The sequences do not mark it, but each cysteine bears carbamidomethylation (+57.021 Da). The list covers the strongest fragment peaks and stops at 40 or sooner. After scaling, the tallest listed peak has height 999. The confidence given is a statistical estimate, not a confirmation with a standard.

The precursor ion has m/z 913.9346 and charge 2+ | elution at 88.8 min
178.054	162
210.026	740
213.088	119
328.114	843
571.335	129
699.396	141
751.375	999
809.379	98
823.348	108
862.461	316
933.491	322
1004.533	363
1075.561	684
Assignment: (pyro)-QDVPDDVAAAYQGNRPK
ID confidence: strong
Modifications: cyclisation to pyroglutamate on the N-terminus | Chemical formula: C78H119N23O28 | Error: -2.6 ppm | Cleavages seen: 7 of 16
Fragment matches:
* 571.335 = y_5
* 699.396 = y_6
* 862.461 = y_7
* 933.491 = y_8
* 1004.533 = y_9
* 1075.561 = y_10
* 751.375 = y_14^2
* 823.348 = b_8
* 213.088 = internal-PD
* 328.114 = internal-PDD

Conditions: Protease used: trypsin. Mass spectrometer: Q Exactive.